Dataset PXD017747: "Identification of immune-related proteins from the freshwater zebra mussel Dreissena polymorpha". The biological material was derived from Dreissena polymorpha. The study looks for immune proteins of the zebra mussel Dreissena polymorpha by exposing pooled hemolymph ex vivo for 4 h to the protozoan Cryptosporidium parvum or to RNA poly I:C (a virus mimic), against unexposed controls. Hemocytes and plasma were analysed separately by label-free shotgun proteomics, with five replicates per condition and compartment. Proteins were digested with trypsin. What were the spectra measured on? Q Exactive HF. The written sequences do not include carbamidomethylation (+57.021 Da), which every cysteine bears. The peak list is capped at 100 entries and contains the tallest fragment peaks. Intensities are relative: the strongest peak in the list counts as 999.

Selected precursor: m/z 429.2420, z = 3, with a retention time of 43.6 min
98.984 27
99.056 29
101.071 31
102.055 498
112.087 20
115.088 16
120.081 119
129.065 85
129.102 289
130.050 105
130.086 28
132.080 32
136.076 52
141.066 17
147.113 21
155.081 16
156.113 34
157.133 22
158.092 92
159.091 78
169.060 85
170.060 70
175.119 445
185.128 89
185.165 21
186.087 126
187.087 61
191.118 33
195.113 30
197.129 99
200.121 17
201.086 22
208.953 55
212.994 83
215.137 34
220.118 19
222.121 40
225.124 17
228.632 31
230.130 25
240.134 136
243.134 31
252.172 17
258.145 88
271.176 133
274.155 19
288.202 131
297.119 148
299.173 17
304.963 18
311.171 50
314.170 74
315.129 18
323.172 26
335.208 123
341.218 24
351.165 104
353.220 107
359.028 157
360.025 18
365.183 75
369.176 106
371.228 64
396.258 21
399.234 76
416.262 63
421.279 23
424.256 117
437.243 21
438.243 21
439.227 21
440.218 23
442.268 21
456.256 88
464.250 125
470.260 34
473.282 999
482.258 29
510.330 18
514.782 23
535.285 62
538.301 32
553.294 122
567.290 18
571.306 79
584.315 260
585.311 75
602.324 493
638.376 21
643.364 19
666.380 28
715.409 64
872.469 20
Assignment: EKLAELEGQLR
P(correct): 99%
Modified residues: none
Explained intensity: 62%
Bonds covered: 9 of 10
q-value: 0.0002
Species: Dreissena polymorpha
Order not shown by the fragments: E1-K2
Labelled peaks: 101.071 [imm Q], 102.055 [a1], 112.087 [imm R-NH3], 157.133 [internal LA-CO], 158.092 [y1-NH3], 175.119 [y1], 185.128 [internal LA], 186.087 [internal GQ], 200.121 [y3-NH3++], 201.086 [internal AE], 215.137 [internal EL-CO], 225.124 [internal EL-H2O], 228.632 [y4-NH3++], 240.134 [b2-H2O], 243.134 [internal EL], 258.145 [b2], 271.176 [y2-NH3], 288.202 [y2], 297.119 [internal EGQ-H2O], 299.173 [internal GQL], 314.170 [internal LAE], 315.129 [internal EGQ], 353.220 [b3-H2O], 371.228 [b3], 399.234 [y3-NH3], 416.262 [y3], 424.256 [b4-H2O], 442.268 [b4], 456.256 [y4-NH3], 473.282 [y4], 553.294 [b5-H2O], 571.306 [b5], 584.315 [y5-H2O], 602.324 [y5], 666.380 [b6-H2O], 715.409 [y6]